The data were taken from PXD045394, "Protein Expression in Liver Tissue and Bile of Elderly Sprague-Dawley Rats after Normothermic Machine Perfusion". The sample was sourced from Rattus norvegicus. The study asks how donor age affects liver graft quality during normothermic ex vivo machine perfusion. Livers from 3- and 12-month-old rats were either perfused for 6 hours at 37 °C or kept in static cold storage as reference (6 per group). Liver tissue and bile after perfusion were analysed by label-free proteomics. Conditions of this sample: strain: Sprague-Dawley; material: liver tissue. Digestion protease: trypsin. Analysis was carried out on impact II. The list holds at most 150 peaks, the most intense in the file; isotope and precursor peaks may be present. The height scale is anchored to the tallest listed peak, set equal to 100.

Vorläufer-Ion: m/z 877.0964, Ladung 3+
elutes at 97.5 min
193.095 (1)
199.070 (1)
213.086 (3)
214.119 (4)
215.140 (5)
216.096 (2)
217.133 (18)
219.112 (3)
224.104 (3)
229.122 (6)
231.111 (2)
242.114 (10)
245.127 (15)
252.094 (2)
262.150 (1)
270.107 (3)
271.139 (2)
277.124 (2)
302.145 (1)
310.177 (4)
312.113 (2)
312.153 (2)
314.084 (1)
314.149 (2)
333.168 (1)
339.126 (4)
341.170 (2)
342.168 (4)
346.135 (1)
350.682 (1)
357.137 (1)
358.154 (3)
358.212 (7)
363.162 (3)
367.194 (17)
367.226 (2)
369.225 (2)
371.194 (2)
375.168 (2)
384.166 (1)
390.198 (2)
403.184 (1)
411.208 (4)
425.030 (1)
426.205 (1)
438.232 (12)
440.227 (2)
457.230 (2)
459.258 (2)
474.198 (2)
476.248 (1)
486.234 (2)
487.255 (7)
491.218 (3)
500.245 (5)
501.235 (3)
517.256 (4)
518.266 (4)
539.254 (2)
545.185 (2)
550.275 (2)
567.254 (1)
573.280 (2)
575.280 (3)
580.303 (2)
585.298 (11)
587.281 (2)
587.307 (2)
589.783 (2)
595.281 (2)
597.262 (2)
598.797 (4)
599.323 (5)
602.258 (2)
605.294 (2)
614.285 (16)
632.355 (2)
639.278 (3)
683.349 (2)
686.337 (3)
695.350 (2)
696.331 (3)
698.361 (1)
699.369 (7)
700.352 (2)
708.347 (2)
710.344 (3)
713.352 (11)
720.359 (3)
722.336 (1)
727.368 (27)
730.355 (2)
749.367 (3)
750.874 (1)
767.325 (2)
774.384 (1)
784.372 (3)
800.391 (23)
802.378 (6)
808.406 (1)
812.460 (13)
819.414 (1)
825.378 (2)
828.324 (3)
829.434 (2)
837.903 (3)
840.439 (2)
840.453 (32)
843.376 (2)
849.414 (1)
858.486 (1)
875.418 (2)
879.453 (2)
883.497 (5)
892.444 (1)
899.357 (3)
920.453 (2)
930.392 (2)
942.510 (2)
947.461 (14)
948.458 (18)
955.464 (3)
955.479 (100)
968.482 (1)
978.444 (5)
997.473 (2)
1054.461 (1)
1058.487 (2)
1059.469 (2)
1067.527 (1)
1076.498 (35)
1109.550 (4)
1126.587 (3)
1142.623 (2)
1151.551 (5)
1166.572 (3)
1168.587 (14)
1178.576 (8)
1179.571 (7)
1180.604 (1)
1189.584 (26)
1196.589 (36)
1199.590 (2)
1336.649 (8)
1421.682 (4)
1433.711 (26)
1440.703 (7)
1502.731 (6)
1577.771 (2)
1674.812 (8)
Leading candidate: DRIDNLIDPGSPFLEFSQFAGYK (99%)
Modified residues: none; Elemental formula: C121H177N29O37; Calculated mass: 2628.2860 Da; Error: -7.1 ppm; Matched intensity: 69%; Bonds covered: 18 of 22; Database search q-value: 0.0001; From protein: Methylcrotonoyl-CoA carboxylase beta chain, mitochondrial (Mccc2, Q5XIT9); Position in protein: 85-107; Precursor neutral mass: 2628.267 Da
Labelled peaks:
m/z 213.086: DP internal
m/z 216.096: SQ internal
m/z 217.133: PF-CO internal
m/z 219.112: FA internal
m/z 242.114: b4-NH3^2+
m/z 245.127: PF internal
m/z 270.107: DPG internal
m/z 310.177: y2
m/z 357.137: DPGS internal
m/z 358.212: PFL internal
m/z 363.162: FSQ internal
m/z 367.194: y3
m/z 390.198: FLE internal
m/z 438.232: y4
m/z 486.234: PGSPF internal
m/z 487.255: PFLE internal
m/z 500.245: b4
m/z 585.298: y5
m/z 589.783: b11-H2O^2+
m/z 597.262: b5-NH3
m/z 598.797: b11^2+
m/z 614.285: b5
m/z 696.331: y6-NH3
m/z 708.347: y12-H2O^2+
m/z 710.344: b6-NH3
m/z 713.352: y6
m/z 727.368: b6
m/z 800.391: y7
m/z 812.460: a7
m/z 837.903: y15^2+
m/z 840.453: b7
m/z 947.461: y8
m/z 955.479: b8
m/z 1058.487: y9-H2O
m/z 1059.469: y9-NH3
m/z 1076.498: y9
m/z 1109.550: b10
m/z 1151.551: b21-H2O^2+
m/z 1168.587: a11
m/z 1178.576: b11-H2O
m/z 1179.571: b11-H2O 13C
m/z 1189.584: y10
m/z 1196.589: b11
m/z 1336.649: y11
m/z 1433.711: y12
m/z 1440.703: b13
m/z 1502.731: y13-H2O
m/z 1577.771: y14
m/z 1674.812: y15